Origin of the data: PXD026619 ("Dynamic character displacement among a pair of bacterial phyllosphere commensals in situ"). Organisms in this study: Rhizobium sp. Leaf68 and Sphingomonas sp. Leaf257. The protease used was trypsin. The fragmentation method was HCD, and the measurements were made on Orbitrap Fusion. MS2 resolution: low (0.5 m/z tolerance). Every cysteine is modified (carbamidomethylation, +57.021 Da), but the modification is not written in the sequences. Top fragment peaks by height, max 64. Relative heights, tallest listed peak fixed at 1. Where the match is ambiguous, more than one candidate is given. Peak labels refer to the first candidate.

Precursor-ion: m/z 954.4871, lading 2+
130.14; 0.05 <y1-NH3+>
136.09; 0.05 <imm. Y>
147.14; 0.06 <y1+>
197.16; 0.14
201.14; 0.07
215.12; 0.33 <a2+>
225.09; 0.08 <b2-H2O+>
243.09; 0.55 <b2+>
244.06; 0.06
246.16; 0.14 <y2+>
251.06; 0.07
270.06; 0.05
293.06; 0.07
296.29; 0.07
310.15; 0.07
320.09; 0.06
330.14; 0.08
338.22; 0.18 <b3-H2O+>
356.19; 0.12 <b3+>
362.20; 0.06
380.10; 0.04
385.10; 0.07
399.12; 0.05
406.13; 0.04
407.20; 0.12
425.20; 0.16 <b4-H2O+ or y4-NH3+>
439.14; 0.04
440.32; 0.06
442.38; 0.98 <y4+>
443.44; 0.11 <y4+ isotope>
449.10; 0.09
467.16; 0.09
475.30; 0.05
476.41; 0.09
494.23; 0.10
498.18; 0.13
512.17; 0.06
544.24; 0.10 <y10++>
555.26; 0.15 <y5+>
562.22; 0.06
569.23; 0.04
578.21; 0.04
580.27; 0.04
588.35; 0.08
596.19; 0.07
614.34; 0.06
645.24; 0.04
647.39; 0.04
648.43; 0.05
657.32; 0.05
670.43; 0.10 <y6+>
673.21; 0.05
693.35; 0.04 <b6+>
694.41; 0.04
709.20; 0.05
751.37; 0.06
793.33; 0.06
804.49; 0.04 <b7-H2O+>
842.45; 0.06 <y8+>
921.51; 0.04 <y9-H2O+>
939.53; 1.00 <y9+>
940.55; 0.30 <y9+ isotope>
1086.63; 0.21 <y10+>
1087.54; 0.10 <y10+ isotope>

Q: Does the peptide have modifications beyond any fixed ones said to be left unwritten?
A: None to report.

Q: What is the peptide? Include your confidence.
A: ELLSSYEFPGDDIPVVK [secure]

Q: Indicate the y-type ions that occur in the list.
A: y1, y2, y4, y5, y6, y8, y9 and y10.